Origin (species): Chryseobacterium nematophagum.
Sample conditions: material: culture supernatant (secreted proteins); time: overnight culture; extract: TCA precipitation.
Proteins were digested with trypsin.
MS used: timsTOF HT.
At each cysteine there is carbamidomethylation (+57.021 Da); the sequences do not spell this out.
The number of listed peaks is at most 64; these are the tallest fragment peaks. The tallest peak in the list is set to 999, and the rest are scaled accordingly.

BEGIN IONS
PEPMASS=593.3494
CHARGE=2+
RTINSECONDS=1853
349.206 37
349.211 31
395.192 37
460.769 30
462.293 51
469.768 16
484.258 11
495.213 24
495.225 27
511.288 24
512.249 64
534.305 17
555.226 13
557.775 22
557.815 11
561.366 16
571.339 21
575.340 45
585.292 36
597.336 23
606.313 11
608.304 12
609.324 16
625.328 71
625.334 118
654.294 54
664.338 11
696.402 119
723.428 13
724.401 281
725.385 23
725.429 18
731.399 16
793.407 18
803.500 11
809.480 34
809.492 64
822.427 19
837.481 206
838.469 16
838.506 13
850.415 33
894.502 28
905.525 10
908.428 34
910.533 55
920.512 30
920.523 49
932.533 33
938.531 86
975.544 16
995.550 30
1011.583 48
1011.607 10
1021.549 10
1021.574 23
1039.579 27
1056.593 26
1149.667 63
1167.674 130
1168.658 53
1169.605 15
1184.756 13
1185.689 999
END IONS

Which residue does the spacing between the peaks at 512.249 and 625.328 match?
Gap: 113.079 | Match: leucine or isoleucine (L/I) | Residue mass: 113.084

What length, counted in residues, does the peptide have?
Residue count: 10.

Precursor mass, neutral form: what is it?
By the relation M = (m/z − 1.00728) × 2, M is 1184.684 Da.

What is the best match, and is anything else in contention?
PREEIVLTTK
Confidence: 99%

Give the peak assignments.
349.206: y3; 460.769: b8-H2O++; 462.293: y4; 469.768: b8++; 495.225: b4-NH3; 511.288: b9-H2O++; 512.249: b4; 561.366: y5; 597.336: a5; 608.304: b5-NH3; 625.328: b5; 696.402: a6; 724.401: b6; 803.500: y7; 809.492: a7; 837.481: b7; 910.533: a8; 920.523: b8-H2O; 932.533: y8; 938.531: b8; 1011.583: a9; 1021.574: b9-H2O; 1039.579: b9; 1185.689: prec

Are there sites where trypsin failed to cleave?
1 missed, following R2.

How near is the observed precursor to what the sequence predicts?
The m/z should be 593.3455 in theory, so the error is +6.5 ppm.

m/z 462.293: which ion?
The ion observed at m/z 462.293 is y4. It represents the last 4 residues (LTTK), charge 1+.